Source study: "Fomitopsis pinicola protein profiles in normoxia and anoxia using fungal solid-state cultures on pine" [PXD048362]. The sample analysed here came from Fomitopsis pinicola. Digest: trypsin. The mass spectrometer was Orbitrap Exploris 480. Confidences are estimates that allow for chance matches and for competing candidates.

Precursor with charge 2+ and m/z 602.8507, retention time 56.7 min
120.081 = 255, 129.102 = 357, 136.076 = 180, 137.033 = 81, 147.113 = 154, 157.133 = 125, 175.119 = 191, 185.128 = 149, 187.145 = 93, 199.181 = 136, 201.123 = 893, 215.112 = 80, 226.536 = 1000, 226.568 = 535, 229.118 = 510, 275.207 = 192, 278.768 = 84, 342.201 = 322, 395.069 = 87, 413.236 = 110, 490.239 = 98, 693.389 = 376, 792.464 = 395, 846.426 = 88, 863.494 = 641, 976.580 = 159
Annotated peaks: 201.123: a2 | 863.494: y8 | 229.118: b2 | 792.464: y7 | 693.389: y6 | 129.102: y1-H2O | 342.201: b3 | 120.081: Imm-F | 275.207: y2 | 976.580: y9 | 147.113: y1 | 185.128: internal IA | 157.133: internal IA-CO | 413.236: b4
Rank 1: DIIAVGFDVKK - 0.99
Chemical formula: C56H93N13O16 | Monoisotopic mass: 1203.6863 Da | Intensity explained: 64% | Bond coverage: 6 of 10 | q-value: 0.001 | Source protein: Tryptophan--tRNA ligase, cytoplasmic (FOMPIDRAFT_1148727, S8E1C6) | Cleavage: one end was not made by the enzyme